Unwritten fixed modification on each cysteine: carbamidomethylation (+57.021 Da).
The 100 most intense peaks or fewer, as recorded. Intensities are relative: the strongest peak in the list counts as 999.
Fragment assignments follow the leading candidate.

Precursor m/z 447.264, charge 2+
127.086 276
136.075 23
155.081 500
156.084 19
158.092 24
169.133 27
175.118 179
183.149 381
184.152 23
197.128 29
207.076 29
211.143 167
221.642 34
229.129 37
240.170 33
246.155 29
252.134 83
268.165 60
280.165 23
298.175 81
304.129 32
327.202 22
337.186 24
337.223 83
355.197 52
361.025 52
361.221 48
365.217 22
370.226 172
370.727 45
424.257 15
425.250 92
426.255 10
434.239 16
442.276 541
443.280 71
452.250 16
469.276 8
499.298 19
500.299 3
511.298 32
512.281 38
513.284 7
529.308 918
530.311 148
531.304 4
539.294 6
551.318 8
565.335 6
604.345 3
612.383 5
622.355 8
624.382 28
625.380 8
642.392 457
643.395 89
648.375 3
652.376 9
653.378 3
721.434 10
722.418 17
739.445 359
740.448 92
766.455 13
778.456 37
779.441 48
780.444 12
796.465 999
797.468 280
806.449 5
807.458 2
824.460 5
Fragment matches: 175.118 is y1 | 246.155 is y2 | 442.276 is y4 | 221.642 is y4++ | 529.308 is y5 | 642.392 is y6 | 739.445 is y7 | 370.226 is y7++ | 796.465 is y8 | 155.081 is b2 | 252.134 is b3 | 365.217 is b4 | 452.250 is b5 | 648.375 is b7 | 158.092 is y1-NH3 | 229.129 is y2-NH3 | 425.250 is y4-NH3 | 511.298 is y5-H2O | 512.281 is y5-NH3 | 624.382 is y6-H2O | 721.434 is y7-H2O | 722.418 is y7-NH3 | 361.221 is y7-H2O++ | 778.456 is y8-H2O | 779.441 is y8-NH3 | 434.239 is b5-H2O | 127.086 is a2 | 337.223 is a4 | 424.257 is a5 | 169.133 is internal PV-CO | 183.149 is internal PL-CO | 197.128 is internal PV | 211.143 is internal PL | 268.165 is internal GPL | 280.165 is internal PLS-H2O | 298.175 is internal PLS | 355.197 is internal GPLS | 565.335 is internal PLSPVA | 156.084 is b2 isotope | 184.152 is internal PL-CO isotope | 370.727 is y7++ isotope | 426.255 is y4-NH3 isotope | 443.280 is y4 isotope | 513.284 is y5-NH3 isotope | 530.311 is y5 isotope | 625.380 is y6-H2O isotope | 643.395 is y6 isotope | 740.448 is y7 isotope | 780.444 is y8-NH3 isotope | 797.468 is y8 isotope
Sequences that fit:
  PGPLSPVAR (prob. 99%)
Monoisotopic mass: 892.5131 Da
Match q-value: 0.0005
From protein: Protein PRRC2A (PRRC2A, P48634)
Position in protein: 1215-1223
Precursor neutral mass: 892.513 Da
Termini: one end was not made by the enzyme
Stretches of unproven order: P6-V7

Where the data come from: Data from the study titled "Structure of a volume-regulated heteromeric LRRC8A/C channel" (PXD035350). Species listed for the study: Homo sapiens and Mus musculus. Protease for the digest: trypsin. Mass spectrometer used: Orbitrap Exploris 480.